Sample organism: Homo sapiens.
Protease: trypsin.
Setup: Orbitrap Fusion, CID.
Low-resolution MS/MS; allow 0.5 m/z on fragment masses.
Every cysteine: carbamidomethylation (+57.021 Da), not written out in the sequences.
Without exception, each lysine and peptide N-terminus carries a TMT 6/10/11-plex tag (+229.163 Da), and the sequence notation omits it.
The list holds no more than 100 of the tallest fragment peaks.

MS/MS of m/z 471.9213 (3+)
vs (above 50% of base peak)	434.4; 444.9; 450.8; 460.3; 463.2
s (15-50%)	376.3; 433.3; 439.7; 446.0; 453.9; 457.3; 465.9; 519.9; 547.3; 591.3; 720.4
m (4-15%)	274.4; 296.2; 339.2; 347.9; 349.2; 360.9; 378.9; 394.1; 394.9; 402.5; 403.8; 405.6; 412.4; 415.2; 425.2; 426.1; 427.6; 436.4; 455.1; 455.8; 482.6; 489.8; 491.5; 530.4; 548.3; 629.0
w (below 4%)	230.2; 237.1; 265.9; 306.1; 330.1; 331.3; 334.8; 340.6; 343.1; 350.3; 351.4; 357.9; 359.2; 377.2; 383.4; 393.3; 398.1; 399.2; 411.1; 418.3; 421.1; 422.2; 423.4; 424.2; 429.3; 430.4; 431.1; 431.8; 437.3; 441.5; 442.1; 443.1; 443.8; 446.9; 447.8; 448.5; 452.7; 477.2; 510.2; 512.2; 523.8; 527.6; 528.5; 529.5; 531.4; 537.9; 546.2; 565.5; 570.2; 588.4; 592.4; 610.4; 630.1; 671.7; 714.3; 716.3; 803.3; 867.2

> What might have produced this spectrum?
TLM[+15.9949]EM[+15.9949]NGK 99%

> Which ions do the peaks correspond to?
- 434.4: b5^2
- 465.9: parent-H2O^3
- 547.3: y3
- 433.3: y2
- 519.9: b7^2
- 376.3: y1
- 591.3: b3
- 720.4: b4
- 491.5: b6^2
- 530.4: y3-NH3
- 347.9: y4^2
- 360.9: b4^2
- 412.4: y5^2
- 548.3: y3 isotope
- 592.4: b3 isotope
- 377.2: y1 isotope
- 531.4: y3-NH3 isotope

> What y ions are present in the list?
y1, y2, y3, y4 and y5.